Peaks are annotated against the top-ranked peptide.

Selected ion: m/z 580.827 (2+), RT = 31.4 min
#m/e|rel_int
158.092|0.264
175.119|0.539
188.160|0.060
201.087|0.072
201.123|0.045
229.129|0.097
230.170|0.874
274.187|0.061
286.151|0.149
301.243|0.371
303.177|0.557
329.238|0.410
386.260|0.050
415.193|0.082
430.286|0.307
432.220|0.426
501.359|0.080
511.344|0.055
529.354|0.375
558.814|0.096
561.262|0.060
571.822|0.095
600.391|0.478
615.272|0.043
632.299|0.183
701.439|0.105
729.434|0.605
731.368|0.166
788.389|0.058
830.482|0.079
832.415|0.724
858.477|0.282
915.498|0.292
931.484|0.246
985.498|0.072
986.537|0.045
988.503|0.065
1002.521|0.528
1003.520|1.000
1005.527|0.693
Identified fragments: 158.092 is y1-NH3 | 175.119 is y1 | 201.087 is internal AE | 201.123 is internal TV | 229.129 is y2-NH3 | 230.170 is cleaved tag | 286.151 is y3-NH3 | 301.243 is a1 | 303.177 is y3 | 329.238 is b1 | 415.193 is y4-NH3 | 430.286 is b2 | 432.220 is y4 | 501.359 is a3 | 511.344 is b3-H2O | 529.354 is b3 | 561.262 is y5 | 571.822 is precursor-H2O(2+) | 600.391 is b4 | 615.272 is y6-NH3 | 632.299 is y6 | 701.439 is a5 | 729.434 is b5 | 731.368 is y7 | 830.482 is a6 | 832.415 is y8 | 858.477 is b6 | 915.498 is b7 | 986.537 is b8
Candidate sequences:
1) [+229.1629]-VTVAEEGAR [very high]
Modified residues: a TMT 6/10/11-plex tag on the N-terminus
Monoisotopic mass: 1159.6400 Da
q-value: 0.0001
Source protein: Phosphate carrier protein, mitochondrial (Mpcp2, Q9XZE4)
Protein positions: 106-114
Species: Drosophila melanogaster
Neutral mass: 1159.639 Da
Order not fixed by the main ion series: none

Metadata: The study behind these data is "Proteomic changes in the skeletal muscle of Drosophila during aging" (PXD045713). The sample was obtained from Drosophila melanogaster. Experimental condition: run type: fraction series; strain: w1118; material: thorax (skeletal muscle), male; mixed conditions: age 1 week and 8 weeks; fraction: 6. Enzymatic digestion was performed using trypsin. The instrument in this experiment was Orbitrap Fusion; ions were fragmented by HCD.